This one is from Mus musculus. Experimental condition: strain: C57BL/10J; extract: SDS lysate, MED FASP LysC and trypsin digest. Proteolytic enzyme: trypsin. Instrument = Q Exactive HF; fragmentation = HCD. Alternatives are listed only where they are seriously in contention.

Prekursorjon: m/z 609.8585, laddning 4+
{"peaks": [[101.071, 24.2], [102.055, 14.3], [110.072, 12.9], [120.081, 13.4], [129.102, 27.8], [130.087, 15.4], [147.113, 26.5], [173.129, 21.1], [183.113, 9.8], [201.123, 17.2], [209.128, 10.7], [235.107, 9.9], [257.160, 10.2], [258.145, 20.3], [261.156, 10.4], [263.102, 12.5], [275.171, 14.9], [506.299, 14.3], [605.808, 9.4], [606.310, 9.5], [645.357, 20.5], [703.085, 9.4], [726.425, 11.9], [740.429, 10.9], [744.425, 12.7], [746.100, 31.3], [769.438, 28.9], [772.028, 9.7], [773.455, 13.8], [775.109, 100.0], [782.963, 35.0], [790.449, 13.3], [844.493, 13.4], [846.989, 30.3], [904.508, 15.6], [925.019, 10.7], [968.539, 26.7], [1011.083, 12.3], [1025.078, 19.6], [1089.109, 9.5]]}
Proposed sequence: LSELQLRVRQLVEQVEQIQK
Probability: 90%
Modifications: none | Molecular formula: C106H186N32O33 | Precursor error: +7.7 ppm | Matched intensity: 64% | Backbone bonds with an ion: 9 of 19 | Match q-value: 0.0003 | Protein's organism: Mus musculus | Order taken from the database: L4-E13, E16-Q17
Assignments: {"y1": 147.113, "y2": 275.171, "y5": 645.357, "y6": 744.425, "y17³⁺": 703.085, "y18³⁺": 746.100, "y19³⁺": 775.109, "b2": 201.123, "b13²⁺": 782.963, "b14²⁺": 846.989, "b17²⁺": 1025.078, "y1-H2O": 129.102, "y1-NH3": 130.087, "y2-H2O": 257.160, "y2-NH3": 258.145, "y13-NH3²⁺": 790.449, "b2-H2O": 183.113, "a2": 173.129, "imm Q": 101.071, "imm E": 102.055}